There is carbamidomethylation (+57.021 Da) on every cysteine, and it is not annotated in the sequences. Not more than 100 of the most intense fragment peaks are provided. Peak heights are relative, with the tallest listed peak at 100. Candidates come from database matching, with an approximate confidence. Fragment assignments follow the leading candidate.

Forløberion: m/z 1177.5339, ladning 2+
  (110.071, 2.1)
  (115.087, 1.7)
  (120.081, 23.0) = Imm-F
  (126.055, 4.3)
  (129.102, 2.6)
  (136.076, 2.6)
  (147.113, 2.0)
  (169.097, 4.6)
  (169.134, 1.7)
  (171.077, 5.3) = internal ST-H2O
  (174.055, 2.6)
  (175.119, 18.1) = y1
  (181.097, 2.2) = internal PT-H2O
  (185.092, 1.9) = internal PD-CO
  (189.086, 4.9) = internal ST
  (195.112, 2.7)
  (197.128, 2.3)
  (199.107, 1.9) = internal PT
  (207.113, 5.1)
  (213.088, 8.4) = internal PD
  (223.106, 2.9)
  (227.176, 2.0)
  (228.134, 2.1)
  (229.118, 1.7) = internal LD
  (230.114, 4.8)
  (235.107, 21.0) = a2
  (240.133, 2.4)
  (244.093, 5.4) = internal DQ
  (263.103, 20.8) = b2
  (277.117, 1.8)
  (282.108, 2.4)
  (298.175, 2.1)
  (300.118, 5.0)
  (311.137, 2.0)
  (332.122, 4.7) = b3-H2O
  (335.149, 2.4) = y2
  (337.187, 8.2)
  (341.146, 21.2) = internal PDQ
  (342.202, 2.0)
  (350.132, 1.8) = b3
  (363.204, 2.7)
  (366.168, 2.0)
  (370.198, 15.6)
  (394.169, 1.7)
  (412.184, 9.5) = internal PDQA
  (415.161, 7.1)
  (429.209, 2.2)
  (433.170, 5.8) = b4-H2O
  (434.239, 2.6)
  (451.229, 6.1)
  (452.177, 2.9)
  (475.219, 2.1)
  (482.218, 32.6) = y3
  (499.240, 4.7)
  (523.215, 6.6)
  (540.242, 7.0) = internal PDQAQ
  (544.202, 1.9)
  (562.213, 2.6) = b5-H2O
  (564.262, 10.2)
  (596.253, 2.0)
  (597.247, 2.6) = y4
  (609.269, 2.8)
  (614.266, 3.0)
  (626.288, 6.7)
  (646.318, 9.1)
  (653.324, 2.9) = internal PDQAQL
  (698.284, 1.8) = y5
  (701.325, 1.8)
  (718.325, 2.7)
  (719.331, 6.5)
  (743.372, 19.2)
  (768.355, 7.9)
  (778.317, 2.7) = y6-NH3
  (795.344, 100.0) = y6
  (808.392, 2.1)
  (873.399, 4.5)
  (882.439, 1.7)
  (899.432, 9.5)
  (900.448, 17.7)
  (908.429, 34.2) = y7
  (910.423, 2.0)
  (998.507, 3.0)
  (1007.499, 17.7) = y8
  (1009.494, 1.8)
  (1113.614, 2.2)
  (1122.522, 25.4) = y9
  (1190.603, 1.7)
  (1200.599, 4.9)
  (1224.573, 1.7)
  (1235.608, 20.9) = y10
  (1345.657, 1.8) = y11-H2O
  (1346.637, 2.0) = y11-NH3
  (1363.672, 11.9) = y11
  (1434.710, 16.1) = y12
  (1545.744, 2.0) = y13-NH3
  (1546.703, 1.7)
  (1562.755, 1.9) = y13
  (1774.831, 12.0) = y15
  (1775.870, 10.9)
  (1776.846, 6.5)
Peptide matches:
- DFSTEPDQAQLDVLPTDFCR (0.99)
Cleavages seen: 16 of 19
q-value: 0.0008
Neutral mass: 2353.053 Da

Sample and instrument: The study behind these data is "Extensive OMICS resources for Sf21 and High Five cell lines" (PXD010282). Organisms in this study: Spodoptera frugiperda and Trichoplusia ni. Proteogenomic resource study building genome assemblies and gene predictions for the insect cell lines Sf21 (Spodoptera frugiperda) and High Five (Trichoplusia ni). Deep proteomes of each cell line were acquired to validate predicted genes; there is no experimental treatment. The proteins were cleaved with trypsin. Where isotope peaks gave a fragment's charge, it was converted to its singly charged m/z.